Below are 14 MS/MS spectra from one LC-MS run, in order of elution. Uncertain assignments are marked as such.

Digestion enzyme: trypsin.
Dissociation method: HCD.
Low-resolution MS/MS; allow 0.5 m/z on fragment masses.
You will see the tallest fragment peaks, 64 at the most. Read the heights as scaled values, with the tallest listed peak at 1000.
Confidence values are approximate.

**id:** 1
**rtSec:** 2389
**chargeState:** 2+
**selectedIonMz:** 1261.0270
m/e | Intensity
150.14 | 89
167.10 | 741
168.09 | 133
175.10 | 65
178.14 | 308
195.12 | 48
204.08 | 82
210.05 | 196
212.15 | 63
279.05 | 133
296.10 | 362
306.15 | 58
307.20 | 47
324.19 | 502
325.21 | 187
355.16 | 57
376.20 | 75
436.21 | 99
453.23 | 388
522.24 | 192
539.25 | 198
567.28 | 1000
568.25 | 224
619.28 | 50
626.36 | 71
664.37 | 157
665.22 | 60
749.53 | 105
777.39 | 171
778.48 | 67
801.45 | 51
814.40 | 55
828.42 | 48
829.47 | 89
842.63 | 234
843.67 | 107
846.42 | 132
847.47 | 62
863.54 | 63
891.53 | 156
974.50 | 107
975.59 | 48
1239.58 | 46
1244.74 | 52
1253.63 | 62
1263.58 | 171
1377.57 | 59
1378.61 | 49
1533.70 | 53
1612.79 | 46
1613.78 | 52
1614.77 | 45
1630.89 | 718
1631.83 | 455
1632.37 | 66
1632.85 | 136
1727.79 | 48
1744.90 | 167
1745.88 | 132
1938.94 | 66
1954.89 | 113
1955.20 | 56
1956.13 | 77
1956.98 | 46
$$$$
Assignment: [+57.0215]-HEENPINPGVDQC[+57.0215]C[+57.0215]TSSYSNR [85%]
Mods: carbamidomethylation on the N-terminus, carbamidomethylation on C13 and carbamidomethylation on C14 | Chemical formula: C100H153N33O40S2 | Stretches of unproven order: G9-V10, D11-C13, T15-S16, S17-Y18, S19-N20
Fragment ions: 167.10 a1, 175.10 y1, 195.12 b1, 296.10 a2, 306.15 b2-H2O, 324.19 b2, 376.20 y3, 436.21 b3-NH3, 453.23 b3, 522.24 y4-NH3, 539.25 y4 or a4, 567.28 b4, 568.25 b4 13C, 626.36 y5, 664.37 b5, 665.22 b5 13C, 749.53 a6, 777.39 b6, 778.48 b6 13C, 814.40 y7, 863.54 a7, 891.53 b7, 974.50 y8, 975.59 y8 13C, 1377.57 y11, 1378.61 y11 13C, 1533.70 y13, 1612.79 y14-H2O, 1613.78 y14-NH3, 1614.77 y14-NH3 13C, 1630.89 y14, 1631.83 y14 13C, 1727.79 y15-NH3, 1744.90 y15, 1745.88 y15 13C, 1954.89 y17

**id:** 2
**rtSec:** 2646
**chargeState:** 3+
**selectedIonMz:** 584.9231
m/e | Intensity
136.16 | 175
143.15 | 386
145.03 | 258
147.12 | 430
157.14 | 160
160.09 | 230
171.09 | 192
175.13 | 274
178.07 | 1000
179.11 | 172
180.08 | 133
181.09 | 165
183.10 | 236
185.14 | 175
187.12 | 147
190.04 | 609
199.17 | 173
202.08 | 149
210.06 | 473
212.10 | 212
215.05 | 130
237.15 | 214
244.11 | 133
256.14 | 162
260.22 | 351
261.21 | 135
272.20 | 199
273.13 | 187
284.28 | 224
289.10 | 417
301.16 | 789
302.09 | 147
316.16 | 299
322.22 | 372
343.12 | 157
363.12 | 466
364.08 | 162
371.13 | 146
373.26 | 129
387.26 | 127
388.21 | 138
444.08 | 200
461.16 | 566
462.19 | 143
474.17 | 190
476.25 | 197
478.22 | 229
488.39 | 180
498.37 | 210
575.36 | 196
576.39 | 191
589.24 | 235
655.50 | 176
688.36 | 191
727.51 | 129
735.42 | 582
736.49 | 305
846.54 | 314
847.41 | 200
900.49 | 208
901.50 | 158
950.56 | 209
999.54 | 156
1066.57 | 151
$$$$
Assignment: [+57.0215]-DQC[+57.0215]QVDSQC[+57.0215]SDLLK [65%] or D[+57.0215]QC[+57.0215]QVDSQC[+57.0215]SDLLK [5%]
Fragment ions (first sequence): 145.03 a1, 147.12 y1, 260.22 y2, 301.16 b2, 373.26 y3, 461.16 b3, 462.19 b3 13C, 488.39 y4, 575.36 y5, 589.24 b4, 688.36 b5, 735.42 y6, 736.49 y6 13C, 950.56 y8

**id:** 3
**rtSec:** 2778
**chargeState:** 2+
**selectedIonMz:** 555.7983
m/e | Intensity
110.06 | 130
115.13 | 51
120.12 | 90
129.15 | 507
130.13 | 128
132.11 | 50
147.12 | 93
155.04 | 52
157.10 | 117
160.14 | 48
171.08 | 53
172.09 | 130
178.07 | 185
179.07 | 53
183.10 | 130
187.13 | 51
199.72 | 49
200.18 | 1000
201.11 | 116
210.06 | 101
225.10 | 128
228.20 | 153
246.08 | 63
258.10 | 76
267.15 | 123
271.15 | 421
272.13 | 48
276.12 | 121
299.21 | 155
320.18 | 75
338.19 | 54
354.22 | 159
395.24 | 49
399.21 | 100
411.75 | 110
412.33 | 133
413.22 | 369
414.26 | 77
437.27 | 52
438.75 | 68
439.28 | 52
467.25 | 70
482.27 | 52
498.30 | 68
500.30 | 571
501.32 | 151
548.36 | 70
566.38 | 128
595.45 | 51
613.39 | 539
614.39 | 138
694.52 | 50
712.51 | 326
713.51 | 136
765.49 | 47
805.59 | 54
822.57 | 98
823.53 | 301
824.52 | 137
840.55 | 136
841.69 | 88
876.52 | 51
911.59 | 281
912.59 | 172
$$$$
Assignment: [+43.0058]-GVAQVISHEK [85%]
Mods: carbamylation on the N-terminus | Chemical formula: C47H79N15O16 | Stretches of unproven order: G1-V2
Fragment ions: 110.06 imm(H), 129.15 y1-H2O, 147.12 y1, 172.09 a2, 200.18 b2, 271.15 b3, 276.12 y2, 395.24 y3-H2O, 399.21 b4, 413.22 y3, 414.26 y3 13C, 482.27 y4-H2O, 498.30 b5, 500.30 y4, 501.32 y4 13C, 595.45 y5-H2O, 613.39 y5, 614.39 y5 13C, 694.52 y6-H2O, 712.51 y6, 713.51 y6 13C, 823.53 y7-NH3, 824.52 y7-NH3 13C, 840.55 y7, 841.69 y7 13C, 911.59 y8, 912.59 y8 13C

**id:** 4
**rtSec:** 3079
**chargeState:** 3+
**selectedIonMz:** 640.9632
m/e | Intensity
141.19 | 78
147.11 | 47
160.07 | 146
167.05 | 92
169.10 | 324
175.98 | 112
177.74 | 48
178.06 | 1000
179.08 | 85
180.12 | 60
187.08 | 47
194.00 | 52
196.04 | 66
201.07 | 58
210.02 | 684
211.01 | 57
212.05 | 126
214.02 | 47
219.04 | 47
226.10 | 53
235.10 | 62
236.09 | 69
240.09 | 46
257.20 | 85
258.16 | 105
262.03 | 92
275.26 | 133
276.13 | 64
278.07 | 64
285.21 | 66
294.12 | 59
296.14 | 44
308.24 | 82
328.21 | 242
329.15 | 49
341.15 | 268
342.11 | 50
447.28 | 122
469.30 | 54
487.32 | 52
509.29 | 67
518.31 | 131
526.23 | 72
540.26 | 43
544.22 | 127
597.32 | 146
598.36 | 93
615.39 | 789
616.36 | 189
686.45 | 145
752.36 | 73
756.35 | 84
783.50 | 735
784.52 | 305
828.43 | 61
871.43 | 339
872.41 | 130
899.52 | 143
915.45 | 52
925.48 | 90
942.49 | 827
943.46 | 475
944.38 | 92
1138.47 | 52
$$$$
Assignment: [+43.0058]-FHPDTDDAPVPAPAGDQK [80%]
Fragment ions: 147.11 y1, 257.20 y2-H2O, 258.16 y2-NH3, 275.26 y2, 308.24 y6²⁺, 328.21 b2, 447.28 y4, 518.31 y5, 540.26 b4, 597.32 y6-H2O, 615.39 y6, 616.36 y6 13C, 686.45 y7, 756.35 b6, 783.50 y8, 784.52 y8 13C, 871.43 b7, 872.41 b7 13C, 942.49 b8, 943.46 b8 13C, 1138.47 b10

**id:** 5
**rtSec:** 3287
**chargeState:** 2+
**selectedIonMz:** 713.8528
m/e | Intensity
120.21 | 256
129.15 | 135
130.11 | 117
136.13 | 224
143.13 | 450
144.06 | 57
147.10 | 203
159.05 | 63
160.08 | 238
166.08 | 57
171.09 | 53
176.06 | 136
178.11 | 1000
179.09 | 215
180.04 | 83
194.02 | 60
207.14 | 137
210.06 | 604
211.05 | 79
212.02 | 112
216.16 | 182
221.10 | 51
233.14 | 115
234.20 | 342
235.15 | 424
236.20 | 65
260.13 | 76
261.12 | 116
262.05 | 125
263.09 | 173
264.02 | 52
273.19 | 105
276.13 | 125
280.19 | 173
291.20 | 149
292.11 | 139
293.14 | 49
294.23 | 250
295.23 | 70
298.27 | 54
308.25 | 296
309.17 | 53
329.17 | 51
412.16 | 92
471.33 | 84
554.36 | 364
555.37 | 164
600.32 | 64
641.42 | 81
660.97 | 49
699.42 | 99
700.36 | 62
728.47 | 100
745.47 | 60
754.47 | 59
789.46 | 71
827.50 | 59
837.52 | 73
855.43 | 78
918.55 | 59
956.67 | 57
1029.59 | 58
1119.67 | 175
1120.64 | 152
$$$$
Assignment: [+57.0215]-LHYEVSSPYFK [45%] or LH[+57.0215]YEVSSPYFK [40%]
Fragment ions (first sequence): 120.21 imm(F), 129.15 y1-H2O, 136.13 imm(Y), 143.13 a1, 147.10 y1, 171.09 b1, 276.13 y2-H2O, 280.19 a2, 291.20 b2-NH3, 294.23 y2, 308.25 b2, 471.33 b3, 554.36 y4, 555.37 y4 13C, 600.32 b4, 641.42 y5, 699.42 b5, 728.47 y6, 827.50 y7, 855.43 b7-H2O, 956.67 y8, 1119.67 y9, 1120.64 y9 13C

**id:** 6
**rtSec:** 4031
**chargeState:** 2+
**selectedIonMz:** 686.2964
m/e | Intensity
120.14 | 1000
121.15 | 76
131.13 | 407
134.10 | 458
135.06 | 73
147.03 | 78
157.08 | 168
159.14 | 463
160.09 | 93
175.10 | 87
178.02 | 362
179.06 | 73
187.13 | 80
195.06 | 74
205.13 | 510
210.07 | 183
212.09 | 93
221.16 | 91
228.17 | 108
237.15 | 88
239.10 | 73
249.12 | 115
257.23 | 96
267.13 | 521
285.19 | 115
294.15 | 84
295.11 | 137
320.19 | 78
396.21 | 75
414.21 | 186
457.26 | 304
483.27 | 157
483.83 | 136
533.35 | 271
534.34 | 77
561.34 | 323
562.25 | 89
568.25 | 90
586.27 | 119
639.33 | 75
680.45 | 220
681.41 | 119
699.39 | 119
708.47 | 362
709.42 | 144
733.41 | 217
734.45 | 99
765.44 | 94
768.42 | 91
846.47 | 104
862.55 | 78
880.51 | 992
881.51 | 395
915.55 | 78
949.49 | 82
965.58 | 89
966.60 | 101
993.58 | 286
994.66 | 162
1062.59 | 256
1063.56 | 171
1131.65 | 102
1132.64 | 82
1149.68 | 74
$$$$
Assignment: FFEHFGDLSSAD [99%]
Mods: none | Chemical formula: C63H82N14O21 | Stretches of unproven order: E3-H4
Fragment ions: 134.10 y1, 187.13 y2-H2O, 205.13 y2, 267.13 a2, 295.11 b2, 396.21 a3, 533.35 a4, 561.34 b4, 562.25 b4 13C, 680.45 a5, 708.47 b5, 709.42 b5 13C, 765.44 b6, 862.55 b7-H2O, 880.51 b7, 881.51 b7 13C, 965.58 a8, 993.58 b8, 994.66 b8 13C, 1062.59 b9-H2O, 1063.56 b9-H2O 13C, 1149.68 b10-H2O

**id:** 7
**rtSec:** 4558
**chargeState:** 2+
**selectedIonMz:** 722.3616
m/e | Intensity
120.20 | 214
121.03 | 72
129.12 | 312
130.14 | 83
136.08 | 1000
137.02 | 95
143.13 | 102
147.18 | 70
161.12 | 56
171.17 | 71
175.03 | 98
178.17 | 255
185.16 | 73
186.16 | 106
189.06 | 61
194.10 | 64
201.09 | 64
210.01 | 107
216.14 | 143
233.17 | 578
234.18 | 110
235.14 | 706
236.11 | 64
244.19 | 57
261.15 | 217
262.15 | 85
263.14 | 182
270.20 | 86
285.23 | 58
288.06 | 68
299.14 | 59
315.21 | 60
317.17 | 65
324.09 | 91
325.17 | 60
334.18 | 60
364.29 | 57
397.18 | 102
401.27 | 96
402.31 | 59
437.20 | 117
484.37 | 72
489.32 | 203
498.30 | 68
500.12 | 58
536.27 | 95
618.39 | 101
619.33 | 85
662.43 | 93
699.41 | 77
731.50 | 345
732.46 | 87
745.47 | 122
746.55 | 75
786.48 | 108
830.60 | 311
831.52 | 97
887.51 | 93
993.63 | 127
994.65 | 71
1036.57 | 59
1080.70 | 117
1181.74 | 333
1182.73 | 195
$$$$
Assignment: YVTSYVLEH[+57.0215]LY [65%]
Fragment ions: 235.14 a2, 263.14 b2, 364.29 b3, 489.32 y3, 618.39 y4, 731.50 y5, 732.46 y5 13C, 830.60 y6, 831.52 y6 13C, 993.63 y7, 994.65 y7 13C, 1080.70 y8, 1181.74 y9, 1182.73 y9 13C

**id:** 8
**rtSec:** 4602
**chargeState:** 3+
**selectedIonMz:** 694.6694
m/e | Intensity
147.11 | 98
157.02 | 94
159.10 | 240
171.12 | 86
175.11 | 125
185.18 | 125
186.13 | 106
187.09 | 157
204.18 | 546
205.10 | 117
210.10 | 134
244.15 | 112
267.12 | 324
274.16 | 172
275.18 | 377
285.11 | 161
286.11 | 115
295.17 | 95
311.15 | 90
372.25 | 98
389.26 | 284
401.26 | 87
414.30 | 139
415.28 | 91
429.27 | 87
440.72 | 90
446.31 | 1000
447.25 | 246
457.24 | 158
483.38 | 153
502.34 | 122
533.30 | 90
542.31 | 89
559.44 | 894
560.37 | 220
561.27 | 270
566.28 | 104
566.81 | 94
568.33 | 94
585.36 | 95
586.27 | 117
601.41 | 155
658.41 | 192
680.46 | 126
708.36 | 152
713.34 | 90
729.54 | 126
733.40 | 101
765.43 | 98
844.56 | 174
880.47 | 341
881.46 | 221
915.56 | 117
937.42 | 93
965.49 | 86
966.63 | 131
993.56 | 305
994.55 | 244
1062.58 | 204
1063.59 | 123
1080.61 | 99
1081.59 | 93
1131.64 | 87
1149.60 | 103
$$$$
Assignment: unidentified

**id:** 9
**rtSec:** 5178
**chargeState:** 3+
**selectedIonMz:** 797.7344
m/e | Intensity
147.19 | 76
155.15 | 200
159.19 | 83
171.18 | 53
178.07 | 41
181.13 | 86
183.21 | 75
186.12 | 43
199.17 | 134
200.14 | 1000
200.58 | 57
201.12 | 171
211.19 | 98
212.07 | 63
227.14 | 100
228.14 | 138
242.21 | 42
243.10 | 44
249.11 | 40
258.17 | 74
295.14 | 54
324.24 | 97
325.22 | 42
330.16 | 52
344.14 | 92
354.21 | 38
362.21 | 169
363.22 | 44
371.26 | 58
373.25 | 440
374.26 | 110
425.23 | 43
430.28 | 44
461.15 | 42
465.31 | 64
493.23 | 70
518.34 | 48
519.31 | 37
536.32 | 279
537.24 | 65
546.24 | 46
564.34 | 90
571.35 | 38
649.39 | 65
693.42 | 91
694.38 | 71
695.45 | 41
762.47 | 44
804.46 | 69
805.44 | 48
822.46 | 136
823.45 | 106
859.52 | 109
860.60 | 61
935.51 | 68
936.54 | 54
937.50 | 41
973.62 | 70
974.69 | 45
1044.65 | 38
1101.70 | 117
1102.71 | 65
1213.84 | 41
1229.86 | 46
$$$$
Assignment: [+57.0215]-GIPTYMAEEIQGANPILYPEK [75%]
Fragment ions: 147.19 y1, 200.14 a2, 211.19 b2-NH3, 228.14 b2, 258.17 y2-H2O, 373.25 y3, 374.26 y3 13C, 430.28 y7²⁺, 518.34 y4-H2O, 536.32 y4, 537.24 y4 13C, 571.35 b5-H2O, 649.39 y5, 762.47 y6, 859.52 y7, 860.60 y7 13C, 973.62 y8, 974.69 y8 13C, 1044.65 y9, 1101.70 y10, 1102.71 y10 13C

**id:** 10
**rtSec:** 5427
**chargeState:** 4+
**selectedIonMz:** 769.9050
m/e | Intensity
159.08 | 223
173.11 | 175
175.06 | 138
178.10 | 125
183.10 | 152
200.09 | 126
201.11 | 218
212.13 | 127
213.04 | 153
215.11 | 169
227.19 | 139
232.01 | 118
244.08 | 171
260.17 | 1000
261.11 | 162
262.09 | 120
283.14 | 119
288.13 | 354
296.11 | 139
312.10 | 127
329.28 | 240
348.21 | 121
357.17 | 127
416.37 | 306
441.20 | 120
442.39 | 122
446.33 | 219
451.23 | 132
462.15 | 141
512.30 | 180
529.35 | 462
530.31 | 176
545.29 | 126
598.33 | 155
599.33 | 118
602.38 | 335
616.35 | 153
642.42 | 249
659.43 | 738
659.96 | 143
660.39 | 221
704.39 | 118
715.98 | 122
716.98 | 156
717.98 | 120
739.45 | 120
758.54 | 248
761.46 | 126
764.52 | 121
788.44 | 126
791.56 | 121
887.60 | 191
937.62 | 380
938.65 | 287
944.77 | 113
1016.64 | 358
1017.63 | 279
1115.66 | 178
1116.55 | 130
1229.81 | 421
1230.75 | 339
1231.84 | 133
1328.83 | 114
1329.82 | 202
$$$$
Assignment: [+43.0058]-MLSAEEKASVLSLFAKVNVEEVGGEALGR [85%]
Mods: carbamylation on the N-terminus | Chemical formula: C133H222N36O45S | Stretches of unproven order: S3-A4, K7-F14, A15-K16, G24-E25, A26-R29
Fragment ions: 175.06 b1, 260.17 a2, 288.13 b2, 357.17 b3-H2O, 416.37 y4, 446.33 b4, 545.29 y5 or b10²⁺, 602.38 y6, 642.42 y7-NH3, 659.43 y7, 704.39 b6, 758.54 y8, 764.52 y15²⁺, 887.60 y9, 1016.64 y10, 1017.63 y10 13C, 1115.66 y11, 1116.55 y11 13C, 1229.81 y12, 1230.75 y12 13C, 1328.83 y13

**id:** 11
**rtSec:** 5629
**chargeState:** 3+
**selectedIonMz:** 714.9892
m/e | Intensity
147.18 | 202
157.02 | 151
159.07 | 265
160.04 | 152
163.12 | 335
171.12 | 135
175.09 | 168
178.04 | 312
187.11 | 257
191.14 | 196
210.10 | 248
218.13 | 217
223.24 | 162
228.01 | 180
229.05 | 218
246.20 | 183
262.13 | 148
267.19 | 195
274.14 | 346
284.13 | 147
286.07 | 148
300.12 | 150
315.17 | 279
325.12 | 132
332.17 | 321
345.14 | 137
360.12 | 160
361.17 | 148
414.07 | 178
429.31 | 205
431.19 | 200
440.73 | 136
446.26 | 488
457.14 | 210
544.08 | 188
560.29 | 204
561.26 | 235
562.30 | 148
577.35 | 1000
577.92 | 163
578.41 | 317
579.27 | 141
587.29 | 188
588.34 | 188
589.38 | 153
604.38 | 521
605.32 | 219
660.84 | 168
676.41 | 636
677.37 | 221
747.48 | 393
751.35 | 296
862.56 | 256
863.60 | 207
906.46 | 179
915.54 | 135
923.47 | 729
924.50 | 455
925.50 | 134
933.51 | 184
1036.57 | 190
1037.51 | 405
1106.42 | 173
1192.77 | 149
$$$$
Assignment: [+43.0058]-FFEHFGDLSSADAVMNNAK [85%]
Mods: carbamylation on the N-terminus | Chemical formula: C94H135N25O31S | Stretches of unproven order: F2-H4, G6-D7
Fragment ions: 147.18 y1, 163.12 a1, 191.14 b1, 218.13 y2, 332.17 y3, 429.31 y4-NH3, 446.26 y4, 560.29 y5-NH3, 577.35 y5, 604.38 b4, 605.32 b4 13C, 676.41 y6, 677.37 y6 13C, 747.48 y7, 751.35 b5, 862.56 y8, 906.46 b16²⁺, 915.54 y9-H2O, 923.47 b7, 924.50 b7 13C, 933.51 y9, 1036.57 b8

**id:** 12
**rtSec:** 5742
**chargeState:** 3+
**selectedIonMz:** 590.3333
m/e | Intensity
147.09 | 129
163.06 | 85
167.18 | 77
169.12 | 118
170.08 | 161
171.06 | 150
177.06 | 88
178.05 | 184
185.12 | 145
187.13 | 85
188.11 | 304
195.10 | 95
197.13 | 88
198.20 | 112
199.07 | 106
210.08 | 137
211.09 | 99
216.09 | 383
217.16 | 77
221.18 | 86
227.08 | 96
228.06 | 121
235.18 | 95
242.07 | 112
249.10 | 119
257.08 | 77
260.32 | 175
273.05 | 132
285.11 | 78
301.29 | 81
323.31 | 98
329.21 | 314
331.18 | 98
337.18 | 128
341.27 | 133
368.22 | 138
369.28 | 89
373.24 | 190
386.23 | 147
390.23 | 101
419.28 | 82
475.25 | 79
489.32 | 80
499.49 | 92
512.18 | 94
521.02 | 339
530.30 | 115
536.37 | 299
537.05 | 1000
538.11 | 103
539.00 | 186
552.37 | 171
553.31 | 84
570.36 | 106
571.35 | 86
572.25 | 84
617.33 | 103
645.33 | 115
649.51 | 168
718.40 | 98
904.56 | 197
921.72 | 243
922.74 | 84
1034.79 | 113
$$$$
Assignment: [+57.0215]-SAIGTTFLGNTIYLLK [75%]
Fragment ions: 147.09 y1, 187.13 y3²⁺, 188.11 a2, 216.09 b2, 260.32 y2, 301.29 a3, 329.21 b3, 368.22 b4-H2O or b7²⁺, 373.24 y3, 386.23 b4, 536.37 y4, 617.33 b12²⁺, 649.51 y5, 904.56 y8-NH3, 1034.79 y9

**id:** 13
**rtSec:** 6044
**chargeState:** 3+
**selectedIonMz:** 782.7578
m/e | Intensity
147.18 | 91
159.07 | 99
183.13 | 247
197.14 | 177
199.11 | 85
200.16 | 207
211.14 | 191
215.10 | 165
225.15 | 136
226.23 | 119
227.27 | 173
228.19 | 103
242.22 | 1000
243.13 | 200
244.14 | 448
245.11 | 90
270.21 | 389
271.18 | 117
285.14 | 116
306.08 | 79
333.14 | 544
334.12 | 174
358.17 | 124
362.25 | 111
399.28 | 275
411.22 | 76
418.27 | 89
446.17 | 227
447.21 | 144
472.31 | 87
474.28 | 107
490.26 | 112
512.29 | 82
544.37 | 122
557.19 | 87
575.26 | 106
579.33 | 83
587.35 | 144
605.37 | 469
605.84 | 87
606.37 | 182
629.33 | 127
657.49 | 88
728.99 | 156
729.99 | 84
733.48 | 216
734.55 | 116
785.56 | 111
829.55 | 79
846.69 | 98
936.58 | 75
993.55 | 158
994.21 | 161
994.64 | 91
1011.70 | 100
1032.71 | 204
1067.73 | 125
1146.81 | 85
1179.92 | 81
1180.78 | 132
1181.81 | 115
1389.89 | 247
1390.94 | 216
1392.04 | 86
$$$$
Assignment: [+57.0215]-VLELC[+57.0215]GDLPIFWLKPTYPK [70%]
Fragment ions: 147.18 y1, 159.07 imm(W), 242.22 a2, 244.14 y2, 270.21 b2, 399.28 b3, 490.26 y4-H2O, 512.29 b4, 587.35 y5-H2O, 605.37 y5, 733.48 y6, 734.55 y6 13C, 846.69 y7, 1032.71 y8, 1389.89 y11, 1390.94 y11 13C

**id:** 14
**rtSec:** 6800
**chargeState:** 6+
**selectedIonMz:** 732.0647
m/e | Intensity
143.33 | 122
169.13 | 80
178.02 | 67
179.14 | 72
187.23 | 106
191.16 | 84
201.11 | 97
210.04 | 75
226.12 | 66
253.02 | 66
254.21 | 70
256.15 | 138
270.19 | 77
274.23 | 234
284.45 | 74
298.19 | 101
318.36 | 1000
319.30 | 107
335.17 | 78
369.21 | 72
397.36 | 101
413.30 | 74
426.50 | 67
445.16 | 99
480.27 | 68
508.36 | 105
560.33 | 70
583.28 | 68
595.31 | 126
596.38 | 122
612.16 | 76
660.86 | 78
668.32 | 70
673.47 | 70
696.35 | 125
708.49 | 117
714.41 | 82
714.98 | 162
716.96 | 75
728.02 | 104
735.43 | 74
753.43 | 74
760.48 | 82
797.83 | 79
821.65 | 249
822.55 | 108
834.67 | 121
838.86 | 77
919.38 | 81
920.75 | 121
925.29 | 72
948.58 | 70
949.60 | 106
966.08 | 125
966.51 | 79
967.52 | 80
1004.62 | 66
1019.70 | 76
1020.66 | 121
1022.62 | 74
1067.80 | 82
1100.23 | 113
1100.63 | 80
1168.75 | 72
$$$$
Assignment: [+57.0215]-LLSHSLLVTLAC[+57.0215]HLPNDFTPAVHASLDKFLANVSTVLTSK [35%]
Fragment ions: 274.23 y5²⁺, 284.45 b2, 298.19 b5²⁺, 318.36 y3-NH3, 335.17 y3, 508.36 b4, 595.31 b5, 708.49 b6, 735.43 y7, 821.65 b7, 822.55 b7 13C, 834.67 y8, 920.75 b8, 948.58 y9, 966.08 y18²⁺, 1019.70 y10